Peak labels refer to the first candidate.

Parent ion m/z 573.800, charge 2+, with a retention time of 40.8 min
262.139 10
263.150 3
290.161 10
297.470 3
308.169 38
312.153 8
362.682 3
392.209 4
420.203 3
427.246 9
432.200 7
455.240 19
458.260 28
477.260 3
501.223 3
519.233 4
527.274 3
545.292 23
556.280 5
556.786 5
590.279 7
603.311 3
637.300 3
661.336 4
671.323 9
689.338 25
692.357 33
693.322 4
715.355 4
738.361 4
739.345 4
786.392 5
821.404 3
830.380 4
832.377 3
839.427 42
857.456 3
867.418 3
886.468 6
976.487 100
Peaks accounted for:
y2 +DK 262.139
y4 +PV 458.260
y5 +S 545.292
y6 +F 692.357
y7 +F 839.427
y8 +H 976.487
b3 +GIH 308.169
b4 +F 455.240
b6 +FS 689.338
b7 +P 786.392
b3-H2O 290.161
b6-H2O 671.323
a4 427.246
internal PVD 312.153
internal HFF 432.200
internal HFFS 519.233
Peptide call: GIHFFSPVDK
Conf.: 0.99
Molecular formula: C55H79N13O14
Explained intensity: 81%
Cleavages seen: 7 of 9
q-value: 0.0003
Taxon: Caulobacter vibrioides
Measured neutral mass: 1145.585 Da
Termini: one end was not made by the enzyme
Residues the ladder does not order: G1-I2, D9-K10

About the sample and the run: Sample species: Caulobacter vibrioides NA1000. Recorded for this sample: strain: NA1000; material: whole cells. enzyme=trypsin. MS instrument: timsTOF Pro.